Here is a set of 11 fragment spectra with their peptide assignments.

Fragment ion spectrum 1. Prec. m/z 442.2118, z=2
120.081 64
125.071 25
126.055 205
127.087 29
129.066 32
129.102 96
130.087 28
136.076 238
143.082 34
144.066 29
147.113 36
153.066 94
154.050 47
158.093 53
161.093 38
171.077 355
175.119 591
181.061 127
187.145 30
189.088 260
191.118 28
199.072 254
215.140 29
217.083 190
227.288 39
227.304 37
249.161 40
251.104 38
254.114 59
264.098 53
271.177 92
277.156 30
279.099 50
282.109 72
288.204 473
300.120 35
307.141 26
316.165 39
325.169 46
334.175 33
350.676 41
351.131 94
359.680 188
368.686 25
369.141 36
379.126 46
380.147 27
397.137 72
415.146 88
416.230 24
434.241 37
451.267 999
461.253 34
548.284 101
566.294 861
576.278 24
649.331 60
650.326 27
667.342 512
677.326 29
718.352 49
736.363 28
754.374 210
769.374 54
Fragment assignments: y1 175.119, y2 288.204, y3 451.267, y4 566.294, y5 667.342, y5^2 334.175, y6 754.374, b2 217.083, y1-17 158.093, y2-17 271.177, y3-17 434.241, y4-18 548.284, y5-18 649.331, y5-18^2 325.169, y6-18 736.363, y6-18^2 368.686, b2-18 199.072, b3-18 300.120, b4-18 415.146, a2 189.088, YL-28 internal 249.161, DY-28 internal 251.104, YL internal 277.156, DY internal 279.099, TDY internal 380.147, imm. Y 136.076
Best match: ESTDYLR (0.99)
Calculated monoisotopic mass: 882.4083 Da; Precursor mass error: +0.8 ppm; Bond coverage: 6 of 6

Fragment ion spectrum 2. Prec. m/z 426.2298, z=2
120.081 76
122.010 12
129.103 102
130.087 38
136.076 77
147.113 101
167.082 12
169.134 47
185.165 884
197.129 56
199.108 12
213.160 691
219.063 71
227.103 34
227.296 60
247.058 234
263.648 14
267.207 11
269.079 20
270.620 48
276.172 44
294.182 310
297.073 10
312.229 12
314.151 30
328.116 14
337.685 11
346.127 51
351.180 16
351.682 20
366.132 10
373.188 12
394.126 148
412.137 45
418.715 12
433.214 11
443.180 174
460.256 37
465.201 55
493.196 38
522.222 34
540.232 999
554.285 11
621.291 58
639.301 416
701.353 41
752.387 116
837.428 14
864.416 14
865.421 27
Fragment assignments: y1 147.113, y2 294.182, y3 443.180, y4 540.232, y4^2 270.620, y5 639.301, y6 752.387, b2 213.160, b3 312.229, y1-18 129.103, y1-17 130.087, y2-18 276.172, y4-18 522.222, a2 185.165, VP-28 internal 169.134, VP internal 197.129, PC[Methylthio]-28 internal 219.063, PC[Methylthio] internal 247.058, C[Methylthio]F-28 internal 269.079, C[Methylthio]F internal 297.073, VPC[Methylthio] internal 346.127, PC[Methylthio]F internal 394.126, VPC[Methylthio]F internal 493.196, imm. F 120.081
Best match: VLVPC[Methylthio]FK (0.99)
Calculated monoisotopic mass: 850.4445 Da; Precursor mass error: +0.6 ppm; Bond coverage: 6 of 6

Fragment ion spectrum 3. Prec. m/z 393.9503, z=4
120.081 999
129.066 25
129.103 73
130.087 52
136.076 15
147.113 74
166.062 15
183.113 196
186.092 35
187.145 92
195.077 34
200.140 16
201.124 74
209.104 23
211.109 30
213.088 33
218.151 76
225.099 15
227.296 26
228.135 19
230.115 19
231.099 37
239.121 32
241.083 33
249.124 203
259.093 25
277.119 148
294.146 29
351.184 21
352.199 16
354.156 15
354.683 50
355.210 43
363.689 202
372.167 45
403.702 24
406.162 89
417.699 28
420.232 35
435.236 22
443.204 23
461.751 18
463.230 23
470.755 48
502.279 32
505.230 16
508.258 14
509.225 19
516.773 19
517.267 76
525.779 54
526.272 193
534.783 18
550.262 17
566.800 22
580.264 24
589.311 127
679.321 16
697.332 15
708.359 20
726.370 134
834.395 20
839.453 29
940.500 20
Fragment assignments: y1 147.113, y2 218.151, y3 355.210, y4 502.279, y5 589.311, y6 726.370, y6^2 363.689, y7 839.453, y7^2 420.232, y8 940.500, y8^2 470.755, y9^2 534.783, b2 277.119, b3 406.162, b4 505.230, y1-18 129.103, y1-17 130.087, y2-18 200.140, y2-17 201.124, y6-18 708.359, y6-18^2 354.683, y8-18^2 461.751, y9-18^2 525.779, y9-17^2 526.272, a2 249.124, HA internal 209.104, HS internal 225.099, VQ internal 228.135, QT internal 230.115, EE-28 internal 231.099, EE-18 internal 241.083, EE internal 259.093, TIH internal 352.199, HSF-18 internal 354.156, HSF internal 372.167, SFHA internal 443.204, HSFH internal 509.225, imm. F 120.081
Best match: FEEVQTIHSFHAK (0.99)
Calculated monoisotopic mass: 1571.7732 Da; Precursor mass error: -0.7 ppm; Bond coverage: 11 of 12

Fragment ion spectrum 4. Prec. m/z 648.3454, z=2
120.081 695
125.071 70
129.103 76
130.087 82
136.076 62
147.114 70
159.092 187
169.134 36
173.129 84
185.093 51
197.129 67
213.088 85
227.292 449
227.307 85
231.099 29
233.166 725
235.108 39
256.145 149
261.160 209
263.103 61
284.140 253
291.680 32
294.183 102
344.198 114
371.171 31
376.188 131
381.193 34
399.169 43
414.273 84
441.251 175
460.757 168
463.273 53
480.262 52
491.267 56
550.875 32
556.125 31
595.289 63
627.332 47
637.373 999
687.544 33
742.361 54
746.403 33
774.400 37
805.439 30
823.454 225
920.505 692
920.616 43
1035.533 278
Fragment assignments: y1 147.114, y2 294.183, y3 441.251, y5 637.373, y6 823.454, y7 920.505, y7^2 460.757, y8 1035.533, b2 261.160, b3 376.188, y1-18 129.103, y1-17 130.087, a2 233.166, PV-28 internal 169.134, DP-28 internal 185.093, PV internal 197.129, DP internal 213.088, FD-28 internal 235.108, PW-28 internal 256.145, FD internal 263.103, PW internal 284.140, PVF internal 344.198, PWP internal 381.193, DPW internal 399.169, PWPV internal 480.262, PVFF internal 491.267, PWPVF internal 627.332, PWPVFF internal 774.400, imm. F 120.081, imm. W 159.092
Best match: LFDPWPVFFK (0.99)
Calculated monoisotopic mass: 1294.6750 Da; Precursor mass error: +0.9 ppm; Bond coverage: 7 of 9

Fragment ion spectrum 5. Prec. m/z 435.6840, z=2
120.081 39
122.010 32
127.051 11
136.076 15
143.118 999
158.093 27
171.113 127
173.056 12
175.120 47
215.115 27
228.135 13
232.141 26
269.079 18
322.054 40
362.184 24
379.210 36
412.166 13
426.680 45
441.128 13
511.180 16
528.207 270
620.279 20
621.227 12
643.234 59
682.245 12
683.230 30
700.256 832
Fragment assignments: y1 175.120, y2 232.141, y3 379.210, y4 528.207, y5 643.234, y6 700.256, b2 171.113, b3 228.135, y1-17 158.093, y2-17 215.115, y3-17 362.184, y4-17 511.180, y6-18 682.245, y6-17 683.230, a2 143.118, parent-18^2 426.680, GD internal 173.056, GDC[Methylthio] internal 322.054, imm. F 120.081
Best match: GIGDC[Methylthio]FGR (0.99)
Calculated monoisotopic mass: 869.3524 Da; Precursor mass error: +1.2 ppm; Bond coverage: 6 of 7

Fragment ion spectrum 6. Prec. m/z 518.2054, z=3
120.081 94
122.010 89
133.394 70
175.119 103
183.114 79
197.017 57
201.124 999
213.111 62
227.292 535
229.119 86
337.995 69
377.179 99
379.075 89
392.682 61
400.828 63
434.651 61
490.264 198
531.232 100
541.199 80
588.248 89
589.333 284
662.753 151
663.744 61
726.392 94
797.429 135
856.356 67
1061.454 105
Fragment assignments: y1 175.119, y3 377.179, y4 490.264, y5 589.333, y6 726.392, y7 797.429, y9 1061.454, y9^2 531.232, y10^2 588.248, y11^2 662.753, b2 229.119, a2 201.124, C[Methylthio]ND internal 379.075
Best match: DLC[Methylthio]NDC[Methylthio]AHVLSDR (0.99)
Calculated monoisotopic mass: 1551.5938 Da; Precursor mass error: +0.3 ppm; Bond coverage: 9 of 12

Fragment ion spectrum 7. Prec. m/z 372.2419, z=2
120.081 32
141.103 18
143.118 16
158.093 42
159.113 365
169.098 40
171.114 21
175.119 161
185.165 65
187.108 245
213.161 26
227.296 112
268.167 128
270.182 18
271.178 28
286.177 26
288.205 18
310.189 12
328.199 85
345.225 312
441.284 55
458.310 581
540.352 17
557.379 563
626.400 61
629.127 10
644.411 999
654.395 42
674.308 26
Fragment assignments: y1 175.119, y2 288.205, y3 345.225, y4 458.310, y5 557.379, y6 644.411, b2 187.108, b3 286.177, y1-17 158.093, y2-17 271.178, y3-17 328.199, y4-17 441.284, y5-17 540.352, y6-18 626.400, b2-18 169.098, b3-18 268.167, a2 159.113, LG-28 internal 143.118, LG internal 171.114, VL-28 internal 185.165, VL internal 213.161, VLG internal 270.182
Best match: VSVLGLR (0.99)
Calculated monoisotopic mass: 742.4701 Da; Precursor mass error: -1.2 ppm; Bond coverage: 6 of 6

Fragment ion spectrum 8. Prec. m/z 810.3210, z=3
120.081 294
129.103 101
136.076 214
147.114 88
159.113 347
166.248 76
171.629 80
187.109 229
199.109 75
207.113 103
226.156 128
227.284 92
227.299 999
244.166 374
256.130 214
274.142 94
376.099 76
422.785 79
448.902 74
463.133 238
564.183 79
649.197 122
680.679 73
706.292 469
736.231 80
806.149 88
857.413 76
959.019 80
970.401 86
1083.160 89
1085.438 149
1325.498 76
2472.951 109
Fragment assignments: y1 147.114, y2 244.166, y6 706.292, y8 970.401, y9 1085.438, b2 187.109, b3 274.142, y1-18 129.103, y2-18 226.156, b3-18 256.130, a2 159.113, TP internal 199.109, PEC[Methylthio] internal 376.099, PC[Methylthio]TD internal 463.133, PEC[Methylthio]GSE internal 649.197, imm. F 120.081, imm. Y 136.076
Best match: SVSFPEC[Methylthio]GSEFQDYTPC[Methylthio]TDPK (0.90)
Calculated monoisotopic mass: 2427.9368 Da; Precursor mass error: +1.8 ppm; Bond coverage: 7 of 20

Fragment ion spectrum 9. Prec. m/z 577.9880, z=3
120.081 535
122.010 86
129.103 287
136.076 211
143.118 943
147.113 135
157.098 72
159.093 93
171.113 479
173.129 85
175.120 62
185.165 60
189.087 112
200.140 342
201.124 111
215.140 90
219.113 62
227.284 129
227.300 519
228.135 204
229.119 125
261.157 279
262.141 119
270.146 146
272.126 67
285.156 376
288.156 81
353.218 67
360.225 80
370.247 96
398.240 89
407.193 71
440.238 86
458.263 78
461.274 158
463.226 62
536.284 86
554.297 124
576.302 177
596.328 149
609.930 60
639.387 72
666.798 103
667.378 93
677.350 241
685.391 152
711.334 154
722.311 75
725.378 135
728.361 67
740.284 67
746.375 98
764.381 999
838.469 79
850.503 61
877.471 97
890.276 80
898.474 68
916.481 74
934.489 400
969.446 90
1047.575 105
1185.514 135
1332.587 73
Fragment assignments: y1 147.113, y2 261.157, y3 360.225, y4 461.274, y5 576.302, y6 677.350, y7 764.381, y8 877.471, y9 934.489, y10 1047.575, b2 171.113, b3 285.156, b4 398.240, b7 685.391, y1-18 129.103, y7-18 746.375, y9-18 916.481, b6-18 554.297, b7-18 667.378, b9-17 838.469, a2 143.118, a4 370.247, IS-28 internal 173.129, ST internal 189.087, NI-28 internal 200.140, IS internal 201.124, NI internal 228.135, ISS-18 internal 270.146, ISS internal 288.156
Best match: AVNISSLLGISTDTVNK (0.99)
Calculated monoisotopic mass: 1730.9414 Da; Precursor mass error: +0.4 ppm; Bond coverage: 13 of 16

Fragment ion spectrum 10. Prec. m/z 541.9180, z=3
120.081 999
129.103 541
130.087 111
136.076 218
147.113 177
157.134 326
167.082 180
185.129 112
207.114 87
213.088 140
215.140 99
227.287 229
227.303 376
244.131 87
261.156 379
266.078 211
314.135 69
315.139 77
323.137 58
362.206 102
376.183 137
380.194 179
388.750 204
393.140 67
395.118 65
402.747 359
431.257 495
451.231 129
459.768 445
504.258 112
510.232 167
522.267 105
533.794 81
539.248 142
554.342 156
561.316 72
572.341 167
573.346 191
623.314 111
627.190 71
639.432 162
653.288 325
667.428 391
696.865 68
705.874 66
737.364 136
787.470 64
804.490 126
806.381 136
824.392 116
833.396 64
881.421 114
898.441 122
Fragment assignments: y1 147.113, y2 261.156, y3 376.183, y4 539.248, y5 653.288, b3 380.194, b4 451.231, b5 522.267, b6 623.314, b7 737.364, b8 824.392, y1-18 129.103, y1-17 130.087, y2-17 244.131, b5-18 504.258, b8-18 806.381, a2 215.140, NYD internal 393.140, imm. F 120.081, imm. Y 136.076
Best match: ELHAATNSFNYDNK (0.99)
Calculated monoisotopic mass: 1622.7325 Da; Precursor mass error: -0.2 ppm; Bond coverage: 11 of 13

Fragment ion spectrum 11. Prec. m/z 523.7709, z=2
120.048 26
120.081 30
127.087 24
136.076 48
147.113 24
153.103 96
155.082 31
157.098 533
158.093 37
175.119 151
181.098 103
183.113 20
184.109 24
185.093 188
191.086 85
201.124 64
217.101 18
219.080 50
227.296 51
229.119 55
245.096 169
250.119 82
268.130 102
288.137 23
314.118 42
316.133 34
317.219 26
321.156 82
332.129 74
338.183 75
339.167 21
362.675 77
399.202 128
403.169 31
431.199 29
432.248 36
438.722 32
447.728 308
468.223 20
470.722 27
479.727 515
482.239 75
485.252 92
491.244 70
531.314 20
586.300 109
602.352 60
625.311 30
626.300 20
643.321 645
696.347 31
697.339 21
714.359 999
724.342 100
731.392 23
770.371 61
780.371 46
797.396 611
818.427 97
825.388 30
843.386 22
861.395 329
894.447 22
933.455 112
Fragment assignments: y1 147.113, y3 317.219, y4 432.248, y5 531.314, y6 602.352, y7 731.392, y8 818.427, y9 933.455, b2 229.119, a2 201.124
Best match: IDSEAVDAVK (0.99)
Calculated monoisotopic mass: 1045.5292 Da; Precursor mass error: -1.8 ppm; Bond coverage: 8 of 9

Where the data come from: The origin of the sample is Arabidopsis thaliana. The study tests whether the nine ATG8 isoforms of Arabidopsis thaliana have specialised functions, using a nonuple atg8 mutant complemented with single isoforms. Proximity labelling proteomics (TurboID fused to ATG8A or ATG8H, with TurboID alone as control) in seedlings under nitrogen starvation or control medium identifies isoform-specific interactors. Sample details: strain: Col-0; material: seedlings, 7-day-old; extract: streptavidin pull-down of biotinylated proteins, on-bead trypsin digest. The enzyme used for digestion was trypsin. Fragmentation by HCD; spectra measured on Orbitrap Exploris 480.